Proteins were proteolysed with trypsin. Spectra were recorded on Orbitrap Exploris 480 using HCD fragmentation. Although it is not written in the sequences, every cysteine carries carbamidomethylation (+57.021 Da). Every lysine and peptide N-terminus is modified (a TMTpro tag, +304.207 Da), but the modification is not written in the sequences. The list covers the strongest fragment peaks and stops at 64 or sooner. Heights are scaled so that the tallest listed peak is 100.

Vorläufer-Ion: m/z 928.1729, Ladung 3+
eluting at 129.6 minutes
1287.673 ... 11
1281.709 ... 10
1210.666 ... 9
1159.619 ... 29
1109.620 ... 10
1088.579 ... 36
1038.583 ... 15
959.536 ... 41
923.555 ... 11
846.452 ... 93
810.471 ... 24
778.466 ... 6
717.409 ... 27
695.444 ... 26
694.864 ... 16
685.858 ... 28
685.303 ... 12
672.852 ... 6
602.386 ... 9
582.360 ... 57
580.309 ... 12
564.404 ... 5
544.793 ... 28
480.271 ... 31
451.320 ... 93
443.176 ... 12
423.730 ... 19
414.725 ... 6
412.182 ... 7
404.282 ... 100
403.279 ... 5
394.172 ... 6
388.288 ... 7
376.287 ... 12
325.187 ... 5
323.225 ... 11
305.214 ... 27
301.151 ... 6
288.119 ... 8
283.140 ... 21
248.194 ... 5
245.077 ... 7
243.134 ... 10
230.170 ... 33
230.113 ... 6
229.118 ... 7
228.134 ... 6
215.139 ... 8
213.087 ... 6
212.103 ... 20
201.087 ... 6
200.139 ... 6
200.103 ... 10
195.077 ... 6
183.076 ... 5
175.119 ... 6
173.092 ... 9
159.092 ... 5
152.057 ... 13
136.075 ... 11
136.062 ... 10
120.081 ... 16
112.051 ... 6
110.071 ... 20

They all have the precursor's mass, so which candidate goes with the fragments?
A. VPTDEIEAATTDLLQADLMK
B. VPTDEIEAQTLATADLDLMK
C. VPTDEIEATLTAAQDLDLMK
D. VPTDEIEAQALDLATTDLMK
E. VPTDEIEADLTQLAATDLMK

The answer is B, VPTDEIEAQTLATADLDLMK. Matched b and y ions by option: 11 for A, 17 for B, 13 for C, 12 for D and 11 for E.

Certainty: 99%
Marked peaks:
mz,ion
173.092,internal AT
183.076,internal EA-H2O
200.103,internal AQ
201.087,internal EA
212.103,internal QT-H2O
215.139,internal TL
229.118,internal DL
230.113,internal QT
243.134,internal EI
245.077,internal DE
283.140,internal AQT-H2O
288.119,internal TAD
301.151,internal AQT
305.214,tag ion
376.287,a1
404.282,b1
443.176,internal PTDE
451.320,y1
582.360,y2
602.386,b3
685.303,internal PTDEIE
695.444,y3
717.409,b4
810.471,y4
846.452,b5
923.555,y5
959.536,b6
1038.583,y6
1088.579,b7
1109.620,y7
1159.619,b8
1210.666,y8
1281.709,y9
1287.673,b9